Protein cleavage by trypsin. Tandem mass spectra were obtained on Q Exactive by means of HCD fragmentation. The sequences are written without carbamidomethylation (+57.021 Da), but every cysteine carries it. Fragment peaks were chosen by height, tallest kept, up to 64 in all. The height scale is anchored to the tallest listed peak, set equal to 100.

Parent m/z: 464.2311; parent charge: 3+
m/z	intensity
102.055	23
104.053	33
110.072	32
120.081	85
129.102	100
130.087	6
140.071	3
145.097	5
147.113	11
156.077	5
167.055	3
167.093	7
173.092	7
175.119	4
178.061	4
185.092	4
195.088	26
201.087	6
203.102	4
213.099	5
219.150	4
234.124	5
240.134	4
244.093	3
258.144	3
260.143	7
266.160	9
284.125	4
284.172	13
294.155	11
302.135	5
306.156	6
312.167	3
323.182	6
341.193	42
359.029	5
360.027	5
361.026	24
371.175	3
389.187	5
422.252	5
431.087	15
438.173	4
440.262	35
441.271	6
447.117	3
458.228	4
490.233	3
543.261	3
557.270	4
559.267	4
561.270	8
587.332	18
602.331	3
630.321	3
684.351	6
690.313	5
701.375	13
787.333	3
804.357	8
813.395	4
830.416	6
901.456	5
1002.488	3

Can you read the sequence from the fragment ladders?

Given a precursor m/z of 464.2311 and a charge of 3+, the neutral mass equals 1389.671 Da.

The y series is read from the C-terminus and starts from water plus a proton (19.018):
y1 147.113: +128.095 = K
y2 284.172: +137.059 = H
y3 341.193: +57.021 = G
y4 440.262: +99.069 = V
y5 587.332: +147.070 = F
y6 701.375: +114.043 = N
y7 830.416: +129.041 = E
y8 901.456: +71.040 = A
Subtract the last y ion from the whole peptide (MH+): 489.22 = an open gap

The b ladder begins at 1.007 (a proton) and is read from the N-terminus:
b2 260.143: +259.136 = a gap that may be K + M (this step gives no order)
b3 389.187: +129.044 = E
b4 490.233: +101.046 = T
b5 561.270: +71.037 = A
b6 690.313: +129.043 = E
b7 804.357: +114.044 = N

These steps get as far as [gap 259.136]ETAENFVGHK, leaving the gaps open.

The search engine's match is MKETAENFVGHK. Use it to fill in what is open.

MK accounts for the 259.136 gap (calc. 259.135).
The whole peptide comes to 1389.671 Da, against 1389.671 measured.

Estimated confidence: near certain
Fragment assignments: 147.113 = y1, 284.172 = y2, 341.193 = y3, 440.262 = y4, 587.332 = y5, 701.375 = y6, 830.416 = y7, 901.456 = y8, 630.321 = y11++, 260.143 = b2, 389.187 = b3, 490.233 = b4, 561.270 = b5, 690.313 = b6, 804.357 = b7, 129.102 = y1-H2O, 130.087 = y1-NH3, 266.160 = y2-H2O, 323.182 = y3-H2O, 422.252 = y4-H2O, 684.351 = y6-NH3, 813.395 = y7-NH3, 557.270 = y10-H2O++, 371.175 = b3-H2O, 543.261 = b5-H2O, 787.333 = b7-NH3, 458.228 = prec-H2O+++, 145.097 = internal-TA-CO, 167.093 = internal-GH-CO, 173.092 = internal-TA, 195.088 = internal-GH, 201.087 = internal-AE, 240.134 = internal-KE-H2O, 244.093 = internal-EN, 258.144 = internal-KE, 284.125 = internal-ETA-H2O, 294.155 = internal-VGH, 302.135 = internal-ETA, 102.055 = imm E, 104.053 = imm M, 110.072 = imm H, 120.081 = imm F